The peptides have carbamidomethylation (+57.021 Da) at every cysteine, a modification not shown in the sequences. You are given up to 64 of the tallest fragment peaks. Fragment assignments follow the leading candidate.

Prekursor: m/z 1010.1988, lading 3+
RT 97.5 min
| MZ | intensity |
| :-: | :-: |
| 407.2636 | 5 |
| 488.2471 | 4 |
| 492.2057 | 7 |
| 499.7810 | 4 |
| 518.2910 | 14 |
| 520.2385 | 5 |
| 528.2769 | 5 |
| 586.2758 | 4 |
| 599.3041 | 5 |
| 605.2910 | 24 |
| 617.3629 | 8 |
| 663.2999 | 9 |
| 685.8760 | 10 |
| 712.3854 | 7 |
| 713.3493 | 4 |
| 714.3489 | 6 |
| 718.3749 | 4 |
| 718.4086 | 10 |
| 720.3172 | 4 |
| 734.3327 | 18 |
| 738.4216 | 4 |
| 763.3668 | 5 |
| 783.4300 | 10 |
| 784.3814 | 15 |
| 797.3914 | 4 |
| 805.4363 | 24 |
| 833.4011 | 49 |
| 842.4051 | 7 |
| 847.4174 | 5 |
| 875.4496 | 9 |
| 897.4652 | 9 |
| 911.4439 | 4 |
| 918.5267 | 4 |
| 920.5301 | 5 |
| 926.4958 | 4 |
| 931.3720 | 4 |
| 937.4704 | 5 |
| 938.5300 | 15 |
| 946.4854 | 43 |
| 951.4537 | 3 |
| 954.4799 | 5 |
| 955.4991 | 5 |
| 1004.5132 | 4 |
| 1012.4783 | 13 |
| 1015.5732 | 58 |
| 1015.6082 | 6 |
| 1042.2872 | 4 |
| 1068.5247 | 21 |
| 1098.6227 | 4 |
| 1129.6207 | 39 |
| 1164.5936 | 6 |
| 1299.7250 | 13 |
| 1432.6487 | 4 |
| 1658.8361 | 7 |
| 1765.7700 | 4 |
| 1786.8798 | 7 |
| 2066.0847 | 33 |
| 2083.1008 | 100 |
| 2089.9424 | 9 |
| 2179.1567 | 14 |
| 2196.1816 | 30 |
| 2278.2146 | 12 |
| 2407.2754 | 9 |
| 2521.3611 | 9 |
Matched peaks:
* 2083.10 = y20
* 1015.57 = y9
* 833.40 = b8
* 946.49 = b9
* 1129.62 = y10
* 2066.08 = y20-NH3
* 2196.18 = y21
* 605.29 = b6
* 805.44 = y7
* 734.33 = b7
* 2179.16 = y21-NH3
* 518.29 = y4
* 1299.73 = y12
* 2278.21 = y22-NH3
* 718.41 = y6
* 685.88 = y13++
* 2407.28 = y23-NH3
* 617.36 = y5
* 1786.88 = b18
* 1658.84 = b16
* 492.21 = b5
* 599.30 = internal PSTLAE
* 918.53 = y8
* 1004.51 = precursor-NH3+++
* 499.78 = y9-NH3++
Likeliest peptide: AYADALEVIPSTLAENAGLNPISTVTELR
Probability correct: 99%
Close rivals: none found
Formula: C133H218N34O46
Calculated monoisotopic mass: 3027.5764 Da
Precursor mass error: -0.6 ppm
Bond coverage: 15 of 28
Precursor neutral mass: 3027.575 Da

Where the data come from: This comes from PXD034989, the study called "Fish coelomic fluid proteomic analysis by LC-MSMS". Cleaved with trypsin. For these measurements the instrument was timsTOF Pro.